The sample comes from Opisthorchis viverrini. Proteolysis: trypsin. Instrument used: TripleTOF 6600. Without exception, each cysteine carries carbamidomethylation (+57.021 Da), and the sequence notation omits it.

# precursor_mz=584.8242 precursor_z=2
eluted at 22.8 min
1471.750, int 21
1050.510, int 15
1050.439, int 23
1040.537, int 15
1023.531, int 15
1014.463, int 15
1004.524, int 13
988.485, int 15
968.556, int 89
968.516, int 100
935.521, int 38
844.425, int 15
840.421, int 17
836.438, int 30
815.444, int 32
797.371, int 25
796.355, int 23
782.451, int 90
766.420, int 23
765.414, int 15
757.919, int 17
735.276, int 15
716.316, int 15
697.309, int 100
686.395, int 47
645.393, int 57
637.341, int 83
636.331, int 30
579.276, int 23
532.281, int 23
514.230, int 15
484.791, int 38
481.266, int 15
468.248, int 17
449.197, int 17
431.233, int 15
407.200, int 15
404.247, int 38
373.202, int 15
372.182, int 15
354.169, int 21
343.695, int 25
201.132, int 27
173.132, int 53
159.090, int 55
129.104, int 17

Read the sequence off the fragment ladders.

The uncharged mass of the precursor at m/z 584.8242 (2+) is 1167.634 Da.

Reading from the C-terminal end, the y series starts at water plus a proton (19.018):
y? 404.247: +385.229 = an unresolved gap
y? 645.393: +241.146 = a gap that may be L/I + Q (this step gives no order)
y? 782.451: +137.058 = H
y? 968.516: +186.065 = W
From the last y ion up to MH+: 200.13 = a gap that may be L/I + S, or T + V (this step gives no order)

For the b series, read from the N-terminus and start from a proton (1.007):
b? 637.341: +636.334 = an unresolved gap
b? 765.414: +128.073 = Q
b? 836.438: +71.024 = A
b? 935.521: +99.083 = V
The gap from the last b ion to the whole peptide (MH+, less water) is 215.11, which corresponds to a gap that may be K + S, or N + T, or Q + S (this step gives no order)

Across the two ladders, b 637.341 to the complement of y 645.393: 113.09 = L/I

Putting the steps together: <200.13>WHLQAV<215.11>. This is not a full sequence. L = Leu or Ile.

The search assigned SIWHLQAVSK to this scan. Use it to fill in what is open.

Gap 200.13 -> SI (200.116)
Gap 215.11 -> SK (215.127)
Peptide mass: 1167.640 Da (calculated).

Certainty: 99%
Ions assigned: y1-18 (129.104); Imm-W (159.090); a2 (173.132); y4 (404.247); b8^2 (468.248); b5 (637.341); y6 (645.393); b6 (765.414); y7 (782.451); b7 (836.438); b8 (935.521); y8 (968.516); b9-18 (1004.524)